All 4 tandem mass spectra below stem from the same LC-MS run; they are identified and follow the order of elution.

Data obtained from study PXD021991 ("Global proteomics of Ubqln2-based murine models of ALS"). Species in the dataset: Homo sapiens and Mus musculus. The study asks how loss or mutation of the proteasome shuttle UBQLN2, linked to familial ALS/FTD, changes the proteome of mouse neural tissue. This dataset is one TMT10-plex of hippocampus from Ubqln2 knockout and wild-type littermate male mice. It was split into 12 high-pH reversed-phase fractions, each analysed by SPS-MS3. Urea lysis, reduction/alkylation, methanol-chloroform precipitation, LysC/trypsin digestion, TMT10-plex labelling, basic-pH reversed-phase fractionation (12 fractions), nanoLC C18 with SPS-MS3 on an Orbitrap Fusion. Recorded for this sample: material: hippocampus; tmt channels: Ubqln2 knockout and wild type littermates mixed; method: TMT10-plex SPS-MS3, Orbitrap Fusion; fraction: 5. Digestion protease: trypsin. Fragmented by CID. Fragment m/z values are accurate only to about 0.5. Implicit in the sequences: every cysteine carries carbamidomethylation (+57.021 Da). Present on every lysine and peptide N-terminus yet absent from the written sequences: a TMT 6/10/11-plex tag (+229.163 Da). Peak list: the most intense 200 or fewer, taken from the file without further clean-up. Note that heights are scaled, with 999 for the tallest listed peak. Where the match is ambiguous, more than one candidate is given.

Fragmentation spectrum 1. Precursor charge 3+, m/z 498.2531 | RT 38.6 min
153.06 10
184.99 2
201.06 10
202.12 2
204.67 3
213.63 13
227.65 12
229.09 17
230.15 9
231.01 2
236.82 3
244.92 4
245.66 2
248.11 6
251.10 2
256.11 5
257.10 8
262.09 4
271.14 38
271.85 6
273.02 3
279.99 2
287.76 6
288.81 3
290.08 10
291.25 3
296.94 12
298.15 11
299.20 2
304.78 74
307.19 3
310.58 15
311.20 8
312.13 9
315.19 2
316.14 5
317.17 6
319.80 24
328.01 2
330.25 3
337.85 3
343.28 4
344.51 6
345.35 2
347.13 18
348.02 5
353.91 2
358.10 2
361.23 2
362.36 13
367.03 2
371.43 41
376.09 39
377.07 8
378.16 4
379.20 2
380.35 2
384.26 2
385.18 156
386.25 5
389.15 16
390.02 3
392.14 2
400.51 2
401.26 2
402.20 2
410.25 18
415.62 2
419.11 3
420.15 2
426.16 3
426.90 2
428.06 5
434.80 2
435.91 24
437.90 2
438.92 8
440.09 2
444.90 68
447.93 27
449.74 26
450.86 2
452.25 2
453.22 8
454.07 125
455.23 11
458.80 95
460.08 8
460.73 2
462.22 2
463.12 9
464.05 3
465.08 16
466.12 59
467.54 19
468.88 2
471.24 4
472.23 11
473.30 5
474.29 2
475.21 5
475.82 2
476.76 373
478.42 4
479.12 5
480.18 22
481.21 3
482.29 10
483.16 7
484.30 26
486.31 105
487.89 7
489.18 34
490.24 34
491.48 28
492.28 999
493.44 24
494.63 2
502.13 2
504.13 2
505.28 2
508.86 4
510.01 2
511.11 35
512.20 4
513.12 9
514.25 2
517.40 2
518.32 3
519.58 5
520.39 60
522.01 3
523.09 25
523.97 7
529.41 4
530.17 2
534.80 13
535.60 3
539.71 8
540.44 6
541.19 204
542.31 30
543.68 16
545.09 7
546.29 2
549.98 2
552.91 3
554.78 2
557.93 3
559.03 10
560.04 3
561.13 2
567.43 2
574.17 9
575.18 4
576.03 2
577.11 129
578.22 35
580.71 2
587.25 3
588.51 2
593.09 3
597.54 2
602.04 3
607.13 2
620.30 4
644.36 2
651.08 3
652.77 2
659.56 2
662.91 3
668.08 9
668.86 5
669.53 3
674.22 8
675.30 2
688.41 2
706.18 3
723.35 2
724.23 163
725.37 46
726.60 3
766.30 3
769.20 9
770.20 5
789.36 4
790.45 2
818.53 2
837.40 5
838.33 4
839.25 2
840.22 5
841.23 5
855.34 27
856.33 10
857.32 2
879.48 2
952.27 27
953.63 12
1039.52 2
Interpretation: SHSPMFSTVRD
Est. probability: 99%
PTMs: only the fixed ones; Elemental formula: C61[13C]4H102N17[15N]O20S; Mass error: +2.1 ppm; Share of listed intensity explained: 67%; Cleavages seen: 6 of 10; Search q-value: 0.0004; Order taken from the database: S1-H2, T8-D11
Interpreted peaks: y4 = 490.24 | y5 = 577.11 | y6 = 724.23 | y7 = 855.34 | y8 = 952.27 | y8++ = 476.76 | y9++ = 520.39 | b2 = 454.07 | b3 = 541.19 | b3++ = 271.14 | b5++ = 385.18 | b6++ = 458.80 | y9-H2O++ = 511.11 | b3-H2O = 523.09 | b5-H2O++ = 376.09 | b6-H2O++ = 449.74 | precursor-H2O+++ = 492.28 | b2 13C = 455.23 | b3-H2O 13C = 523.97 | b3 13C = 542.31 | y5 13C = 578.22 | y6 13C = 725.37 | y7 13C = 856.33

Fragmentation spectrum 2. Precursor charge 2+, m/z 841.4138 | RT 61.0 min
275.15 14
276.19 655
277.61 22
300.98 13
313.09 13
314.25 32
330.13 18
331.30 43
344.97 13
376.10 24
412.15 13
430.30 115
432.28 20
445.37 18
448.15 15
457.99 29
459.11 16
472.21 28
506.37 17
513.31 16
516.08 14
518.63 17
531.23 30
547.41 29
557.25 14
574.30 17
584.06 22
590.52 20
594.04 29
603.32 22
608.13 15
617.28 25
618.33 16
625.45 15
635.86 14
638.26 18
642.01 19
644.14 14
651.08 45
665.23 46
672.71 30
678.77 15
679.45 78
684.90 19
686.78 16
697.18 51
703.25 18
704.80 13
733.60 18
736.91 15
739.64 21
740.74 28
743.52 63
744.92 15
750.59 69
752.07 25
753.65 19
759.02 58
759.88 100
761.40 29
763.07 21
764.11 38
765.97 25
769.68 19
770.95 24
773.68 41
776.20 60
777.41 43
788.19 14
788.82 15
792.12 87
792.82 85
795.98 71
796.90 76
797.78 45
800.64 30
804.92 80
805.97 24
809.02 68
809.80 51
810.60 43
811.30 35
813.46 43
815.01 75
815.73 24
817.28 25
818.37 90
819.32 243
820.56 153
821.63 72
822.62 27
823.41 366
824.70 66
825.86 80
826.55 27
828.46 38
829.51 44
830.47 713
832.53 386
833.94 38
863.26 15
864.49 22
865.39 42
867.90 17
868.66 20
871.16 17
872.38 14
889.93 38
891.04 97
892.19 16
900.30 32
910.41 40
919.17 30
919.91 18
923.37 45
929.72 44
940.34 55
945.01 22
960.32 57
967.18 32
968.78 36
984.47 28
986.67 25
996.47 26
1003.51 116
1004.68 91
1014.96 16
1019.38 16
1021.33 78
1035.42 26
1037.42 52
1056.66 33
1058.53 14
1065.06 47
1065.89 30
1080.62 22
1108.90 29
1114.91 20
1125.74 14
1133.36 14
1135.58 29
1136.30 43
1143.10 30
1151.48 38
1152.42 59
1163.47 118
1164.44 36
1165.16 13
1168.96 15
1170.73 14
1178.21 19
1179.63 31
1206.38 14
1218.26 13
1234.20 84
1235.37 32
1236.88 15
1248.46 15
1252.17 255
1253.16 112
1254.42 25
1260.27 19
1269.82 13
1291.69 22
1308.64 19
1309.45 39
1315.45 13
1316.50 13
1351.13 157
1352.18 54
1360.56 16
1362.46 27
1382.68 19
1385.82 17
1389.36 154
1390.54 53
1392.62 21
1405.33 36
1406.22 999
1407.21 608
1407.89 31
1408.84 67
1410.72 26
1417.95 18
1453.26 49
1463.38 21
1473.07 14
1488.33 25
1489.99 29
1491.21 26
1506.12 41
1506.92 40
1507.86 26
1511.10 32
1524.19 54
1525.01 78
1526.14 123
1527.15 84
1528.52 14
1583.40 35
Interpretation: TVTNNMLCAGDTR
Est. probability: 99%
PTMs: only the fixed ones; Elemental formula: C64[13C]4H117N20[15N]O24S2; Mass error: +0.2 ppm; Share of listed intensity explained: 35%; Cleavages seen: 8 of 12; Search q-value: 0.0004; Order taken from the database: T1-V2, A9-D11, T12-R13
Interpreted peaks: y2 = 276.19 | y7 = 792.12 | y8 = 923.37 | y9 = 1037.42 | y10 = 1151.48 | y11 = 1252.17 | b2 = 430.30 | b3 = 531.23 | b7 = 1003.51 | b8 = 1163.47 | b11 = 1406.22 | b11-NH3 = 1389.36 | a4 = 617.28 | precursor-H2O++ = 832.53 | b7 13C = 1004.68 | b8 13C = 1164.44 | y11 13C = 1253.16 | b11-NH3 13C = 1390.54 | b11 13C = 1407.21

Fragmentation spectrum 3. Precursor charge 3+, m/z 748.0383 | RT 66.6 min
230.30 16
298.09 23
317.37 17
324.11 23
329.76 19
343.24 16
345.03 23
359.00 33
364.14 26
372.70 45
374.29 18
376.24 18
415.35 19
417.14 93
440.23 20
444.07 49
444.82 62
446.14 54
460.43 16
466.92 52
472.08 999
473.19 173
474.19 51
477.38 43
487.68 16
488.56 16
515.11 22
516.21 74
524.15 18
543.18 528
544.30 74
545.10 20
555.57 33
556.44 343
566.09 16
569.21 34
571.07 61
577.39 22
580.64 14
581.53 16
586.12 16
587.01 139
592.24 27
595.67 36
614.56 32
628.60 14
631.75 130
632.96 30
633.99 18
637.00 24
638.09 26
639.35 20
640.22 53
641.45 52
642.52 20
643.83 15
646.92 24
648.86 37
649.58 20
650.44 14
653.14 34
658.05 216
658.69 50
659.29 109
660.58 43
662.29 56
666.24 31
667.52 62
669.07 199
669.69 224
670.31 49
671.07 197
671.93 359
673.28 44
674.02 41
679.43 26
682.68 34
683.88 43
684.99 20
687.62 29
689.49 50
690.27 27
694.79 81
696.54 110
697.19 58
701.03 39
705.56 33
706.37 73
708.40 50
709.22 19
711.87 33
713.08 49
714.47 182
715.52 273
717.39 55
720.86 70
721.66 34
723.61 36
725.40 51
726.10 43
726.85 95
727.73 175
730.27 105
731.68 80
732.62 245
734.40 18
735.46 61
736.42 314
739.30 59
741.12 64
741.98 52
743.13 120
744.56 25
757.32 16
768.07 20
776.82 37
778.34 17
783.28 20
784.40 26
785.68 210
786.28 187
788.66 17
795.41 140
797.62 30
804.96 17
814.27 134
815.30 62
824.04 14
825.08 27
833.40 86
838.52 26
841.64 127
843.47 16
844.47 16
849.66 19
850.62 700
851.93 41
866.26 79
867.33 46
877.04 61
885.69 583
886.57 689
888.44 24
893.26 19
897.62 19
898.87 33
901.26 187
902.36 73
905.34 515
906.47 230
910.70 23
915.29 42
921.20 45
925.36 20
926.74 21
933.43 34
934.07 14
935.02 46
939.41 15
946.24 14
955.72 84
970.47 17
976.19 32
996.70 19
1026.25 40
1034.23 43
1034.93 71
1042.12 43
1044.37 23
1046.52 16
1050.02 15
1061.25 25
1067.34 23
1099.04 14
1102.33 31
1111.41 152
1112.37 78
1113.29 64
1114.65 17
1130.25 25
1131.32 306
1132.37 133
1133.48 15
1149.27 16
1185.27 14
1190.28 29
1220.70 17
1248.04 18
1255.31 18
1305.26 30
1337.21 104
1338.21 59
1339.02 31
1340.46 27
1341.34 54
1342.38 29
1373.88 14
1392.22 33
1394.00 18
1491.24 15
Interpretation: SQAAASCPEPLSAAEAPAER
Est. probability: 99%
PTMs: only the fixed ones; Elemental formula: C90[13C]4H153N26[15N]O34S; Mass error: +1.4 ppm; Share of listed intensity explained: 41%; Cleavages seen: 9 of 19; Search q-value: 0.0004; Order taken from the database: S1-A3, A4-C7, P8-E9, P10-L11, P17-R20
Interpreted peaks: y4 = 472.08 | y5 = 543.18 | y7 = 743.13 | y8 = 814.27 | y9 = 901.26 | y11 = 1111.41 | y11++ = 556.44 | y13++ = 669.69 | b3 = 516.21 | b7 = 905.34 | b9 = 1131.32 | b11++ = 671.07 | b14++ = 785.68 | b15++ = 850.62 | b16++ = 885.69 | b4-H2O = 569.21 | b5-H2O = 640.22 | a2 = 417.14 | y4 13C = 473.19 | y5 13C = 544.30 | y8 13C = 815.30 | y9 13C = 902.36 | b7 13C = 906.47 | y11 13C = 1112.37 | b9 13C = 1132.37

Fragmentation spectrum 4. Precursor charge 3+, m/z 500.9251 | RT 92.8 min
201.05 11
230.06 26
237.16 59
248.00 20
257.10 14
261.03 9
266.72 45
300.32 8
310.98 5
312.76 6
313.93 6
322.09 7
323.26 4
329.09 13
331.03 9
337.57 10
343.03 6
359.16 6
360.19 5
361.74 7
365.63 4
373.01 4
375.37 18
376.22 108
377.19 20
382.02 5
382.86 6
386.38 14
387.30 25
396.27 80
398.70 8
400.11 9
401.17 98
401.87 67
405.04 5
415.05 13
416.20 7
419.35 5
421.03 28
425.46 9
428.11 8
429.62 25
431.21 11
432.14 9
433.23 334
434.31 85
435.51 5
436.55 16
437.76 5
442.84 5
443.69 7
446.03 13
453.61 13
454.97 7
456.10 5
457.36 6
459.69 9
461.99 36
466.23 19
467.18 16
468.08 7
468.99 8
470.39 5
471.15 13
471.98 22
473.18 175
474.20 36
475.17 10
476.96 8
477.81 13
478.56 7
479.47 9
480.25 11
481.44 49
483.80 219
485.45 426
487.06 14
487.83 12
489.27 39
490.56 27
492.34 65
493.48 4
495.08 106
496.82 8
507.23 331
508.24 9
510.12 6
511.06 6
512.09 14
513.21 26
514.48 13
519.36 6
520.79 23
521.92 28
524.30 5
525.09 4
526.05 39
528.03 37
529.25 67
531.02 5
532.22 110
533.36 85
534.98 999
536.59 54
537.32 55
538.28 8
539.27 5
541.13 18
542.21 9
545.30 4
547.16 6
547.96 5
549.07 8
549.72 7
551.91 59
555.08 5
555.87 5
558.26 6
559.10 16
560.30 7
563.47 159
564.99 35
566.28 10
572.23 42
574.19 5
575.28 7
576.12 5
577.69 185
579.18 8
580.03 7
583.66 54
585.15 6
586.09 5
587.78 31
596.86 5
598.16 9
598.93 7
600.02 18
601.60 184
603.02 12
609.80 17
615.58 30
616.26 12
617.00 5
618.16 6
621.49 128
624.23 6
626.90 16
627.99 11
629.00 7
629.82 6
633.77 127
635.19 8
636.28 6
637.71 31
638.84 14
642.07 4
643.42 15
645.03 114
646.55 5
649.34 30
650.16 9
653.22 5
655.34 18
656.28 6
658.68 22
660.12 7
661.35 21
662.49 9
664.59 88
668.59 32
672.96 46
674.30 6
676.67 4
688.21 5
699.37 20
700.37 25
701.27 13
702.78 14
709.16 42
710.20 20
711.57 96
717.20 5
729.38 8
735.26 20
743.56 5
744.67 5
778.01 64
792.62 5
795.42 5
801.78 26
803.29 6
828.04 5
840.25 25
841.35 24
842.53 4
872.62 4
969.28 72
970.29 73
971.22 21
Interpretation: GDFCMEVGK
Est. probability: 90%
PTMs: only the fixed ones; Elemental formula: C59[13C]8H107N13[15N]2O19S2; Mass error: +1.1 ppm; Share of listed intensity explained: 36%; Cleavages seen: 5 of 8; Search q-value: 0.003; Order taken from the database: G1-C4
Interpreted peaks: y1 = 376.22 | y2 = 433.23 | y3 = 532.22 | y4 = 661.35 | b4 = 709.16 | b5 = 840.25 | b6 = 969.28 | b6++ = 485.45 | b7++ = 534.98 | b8++ = 563.47 | precursor-H2O+++ = 495.08 | y1 13C = 377.19 | y2 13C = 434.31 | y4 13C = 662.49 | b4 13C = 710.20